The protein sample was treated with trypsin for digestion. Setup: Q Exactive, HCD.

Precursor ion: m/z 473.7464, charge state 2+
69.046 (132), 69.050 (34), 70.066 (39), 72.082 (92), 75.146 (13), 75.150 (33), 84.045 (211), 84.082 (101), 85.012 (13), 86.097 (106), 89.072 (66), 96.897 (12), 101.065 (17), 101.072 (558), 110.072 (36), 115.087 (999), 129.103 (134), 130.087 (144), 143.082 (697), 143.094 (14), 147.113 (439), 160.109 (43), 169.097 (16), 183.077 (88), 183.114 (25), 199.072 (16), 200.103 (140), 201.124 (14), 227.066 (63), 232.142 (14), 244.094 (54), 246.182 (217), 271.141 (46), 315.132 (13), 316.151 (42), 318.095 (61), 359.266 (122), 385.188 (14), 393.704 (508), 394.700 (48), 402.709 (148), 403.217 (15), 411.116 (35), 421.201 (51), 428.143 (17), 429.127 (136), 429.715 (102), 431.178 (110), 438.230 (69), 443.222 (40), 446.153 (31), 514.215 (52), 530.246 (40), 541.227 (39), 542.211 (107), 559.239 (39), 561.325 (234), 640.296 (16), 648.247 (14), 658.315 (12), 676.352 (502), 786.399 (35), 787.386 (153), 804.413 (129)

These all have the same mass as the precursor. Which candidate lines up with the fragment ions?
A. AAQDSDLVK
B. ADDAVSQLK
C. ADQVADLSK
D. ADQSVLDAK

Candidate A.

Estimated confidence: near certain, 99%
Identified fragments: 72.082: V immonium, 84.045: Q-NH3 immonium, 84.082: K-NH3 immonium, 86.097: L/I immonium, 101.072: Q immonium, 115.087: a2, 129.103: y1-H2O, 130.087: y1-NH3, 143.082: b2, 147.113: y1, 200.103: internal AQ, 244.094: internal QD, 246.182: y2, 271.141: b3, 315.132: internal AQD, 316.151: internal SDL, 318.095: internal DSD, 359.266: y3, 393.704: y7-H2O++, 402.709: y7++, 429.715: y8-NH3++, 431.178: internal DSDL, 438.230: y8++, 446.153: internal QDSD, 561.325: y5, 676.352: y6, 786.399: y7-H2O, 787.386: y7-NH3, 804.413: y7